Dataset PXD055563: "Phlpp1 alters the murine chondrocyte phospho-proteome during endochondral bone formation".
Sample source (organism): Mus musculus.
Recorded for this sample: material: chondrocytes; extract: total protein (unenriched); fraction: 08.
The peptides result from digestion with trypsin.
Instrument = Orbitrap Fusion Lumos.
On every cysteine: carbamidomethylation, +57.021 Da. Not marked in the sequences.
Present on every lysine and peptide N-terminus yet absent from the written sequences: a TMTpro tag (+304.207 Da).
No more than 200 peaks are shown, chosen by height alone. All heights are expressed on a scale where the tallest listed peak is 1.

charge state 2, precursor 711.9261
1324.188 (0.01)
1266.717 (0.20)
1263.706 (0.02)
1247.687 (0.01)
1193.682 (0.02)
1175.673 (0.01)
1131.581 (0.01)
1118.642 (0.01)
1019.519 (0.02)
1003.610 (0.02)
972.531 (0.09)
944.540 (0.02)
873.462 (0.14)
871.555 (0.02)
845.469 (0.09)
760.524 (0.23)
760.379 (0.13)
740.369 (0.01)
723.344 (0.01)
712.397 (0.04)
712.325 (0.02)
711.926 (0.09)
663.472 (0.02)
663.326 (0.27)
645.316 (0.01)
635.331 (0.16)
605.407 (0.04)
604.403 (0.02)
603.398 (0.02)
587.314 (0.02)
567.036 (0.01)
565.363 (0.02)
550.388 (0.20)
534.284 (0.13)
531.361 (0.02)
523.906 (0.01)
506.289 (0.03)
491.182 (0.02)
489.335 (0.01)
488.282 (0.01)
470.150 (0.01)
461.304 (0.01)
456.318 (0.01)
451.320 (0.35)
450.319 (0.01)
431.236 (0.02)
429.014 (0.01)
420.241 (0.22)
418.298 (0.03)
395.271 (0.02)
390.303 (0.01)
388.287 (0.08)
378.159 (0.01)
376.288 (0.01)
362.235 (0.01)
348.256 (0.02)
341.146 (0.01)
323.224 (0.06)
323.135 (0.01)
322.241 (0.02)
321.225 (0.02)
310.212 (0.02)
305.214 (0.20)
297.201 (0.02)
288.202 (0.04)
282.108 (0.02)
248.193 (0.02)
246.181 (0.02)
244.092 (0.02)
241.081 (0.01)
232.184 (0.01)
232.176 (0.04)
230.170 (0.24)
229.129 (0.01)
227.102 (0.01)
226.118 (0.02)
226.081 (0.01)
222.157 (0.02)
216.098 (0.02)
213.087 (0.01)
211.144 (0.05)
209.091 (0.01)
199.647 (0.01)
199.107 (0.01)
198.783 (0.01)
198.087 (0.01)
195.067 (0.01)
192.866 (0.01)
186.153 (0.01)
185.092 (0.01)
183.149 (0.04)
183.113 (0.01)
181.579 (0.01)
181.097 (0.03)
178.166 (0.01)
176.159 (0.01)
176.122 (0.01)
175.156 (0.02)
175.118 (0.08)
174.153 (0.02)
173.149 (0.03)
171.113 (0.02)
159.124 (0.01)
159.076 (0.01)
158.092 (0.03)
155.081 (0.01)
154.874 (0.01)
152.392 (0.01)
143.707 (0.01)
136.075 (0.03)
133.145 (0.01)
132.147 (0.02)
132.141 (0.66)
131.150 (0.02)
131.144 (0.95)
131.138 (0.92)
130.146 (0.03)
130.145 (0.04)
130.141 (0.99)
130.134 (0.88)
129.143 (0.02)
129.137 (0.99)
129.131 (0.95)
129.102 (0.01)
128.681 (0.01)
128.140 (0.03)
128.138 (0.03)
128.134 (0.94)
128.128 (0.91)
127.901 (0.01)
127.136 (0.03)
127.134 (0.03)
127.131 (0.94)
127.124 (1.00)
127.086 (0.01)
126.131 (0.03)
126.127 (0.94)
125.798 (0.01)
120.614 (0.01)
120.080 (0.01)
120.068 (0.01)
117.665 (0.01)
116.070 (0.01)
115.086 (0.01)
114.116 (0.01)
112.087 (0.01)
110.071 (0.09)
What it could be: {"DNEPIVK": "99%"}
Mods: only the fixed ones | Precursor error: +0.1 ppm | Matched intensity: 87% | Bond coverage: 6 of 6 | Taxon: Mus musculus | Neutral mass: 1421.838 Da | Order taken from the database: none
Explained peaks:
reporter: 126.127
reporter: 126.131
reporter: 127.124
reporter: 127.131
reporter: 127.134
reporter: 127.136
reporter: 128.128
reporter: 128.134
reporter: 128.138
reporter: 128.140
reporter: 129.131
reporter: 129.137
reporter: 129.143
reporter: 130.134
reporter: 130.141
reporter: 130.145
reporter: 130.146
reporter: 131.138
reporter: 131.144
reporter: 131.150
reporter: 132.141
reporter: 132.147
reporter: 133.145
PI-CO internal: 183.149
EP-CO internal: 199.107
EP-H2O internal: 209.091
PI internal: 211.144
NE-CO internal: 216.098
NE-H2O internal: 226.081
EP internal: 227.102
NE internal: 244.092
cleaved tag: 305.214
PIV internal: 310.212
NEP-H2O internal: 323.135
NEP internal: 341.146
b(1): 420.241
y(1): 451.320
a(2): 506.289
b(2): 534.284
y(2): 550.388
a(3): 635.331
b(3)-H2O: 645.316
b(3): 663.326
y(3): 663.472
p^2: 711.926
b(4): 760.379
y(4): 760.524
a(5): 845.469
y(5)-H2O: 871.555
b(5): 873.462
a(6): 944.540
b(6): 972.531
y(6): 1003.610